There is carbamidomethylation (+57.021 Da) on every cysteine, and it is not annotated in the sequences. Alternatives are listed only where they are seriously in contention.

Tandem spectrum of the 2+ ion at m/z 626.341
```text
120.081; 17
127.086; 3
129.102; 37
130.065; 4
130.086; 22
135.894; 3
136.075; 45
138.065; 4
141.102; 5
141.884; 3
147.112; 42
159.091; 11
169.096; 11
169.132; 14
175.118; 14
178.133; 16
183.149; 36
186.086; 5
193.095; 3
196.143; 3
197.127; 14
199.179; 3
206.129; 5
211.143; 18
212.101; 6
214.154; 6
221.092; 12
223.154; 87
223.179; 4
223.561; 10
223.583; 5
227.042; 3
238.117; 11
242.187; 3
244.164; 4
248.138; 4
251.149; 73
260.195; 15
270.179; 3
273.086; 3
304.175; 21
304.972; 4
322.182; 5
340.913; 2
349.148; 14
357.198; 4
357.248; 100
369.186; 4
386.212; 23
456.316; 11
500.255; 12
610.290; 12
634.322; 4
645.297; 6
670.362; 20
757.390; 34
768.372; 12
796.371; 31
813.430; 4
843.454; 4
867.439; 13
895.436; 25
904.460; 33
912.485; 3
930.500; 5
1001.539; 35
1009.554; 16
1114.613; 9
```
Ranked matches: {"HLASSGGWVPIK": "99%"}
Modifications: none
Molecular formula: C58H90N16O15
Calculated mass: 1250.6772 Da
Matched intensity: 62%
Source protein: Centrosomal protein CCDC61 (Ccdc61, Q3UJV1)
Location: 468-479
Residues whose order the peaks leave open: S4-G7
Peak identities: y1-H2O (129.10) | y1-NH3 (130.09) | y1 (147.11) | imm(W) (159.09) | internal VP-CO (169.13) | internal PI-CO (183.15) | internal VP (197.13) | internal PI (211.14) | a2 (223.15) | y2-H2O (242.19) | b2 (251.15) | y2 (260.20) | b3-H2O (304.18) | b3 (322.18) | y3 (357.25) | y4 (456.32) | b7 (610.29) | a8 (768.37) | b8 (796.37) | a9 (867.44) | b9 (895.44) | y9-H2O (912.49) | y9 (930.50) | y10 (1001.54) | y11 (1114.61)

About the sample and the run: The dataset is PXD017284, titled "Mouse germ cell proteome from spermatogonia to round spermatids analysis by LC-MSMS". The biological material was derived from Mus musculus. Conditions of this sample: material: male germ cells; fraction: fraction 5. Protein cleavage by trypsin. Fragment spectra were generated by HCD and measured on Q Exactive HF.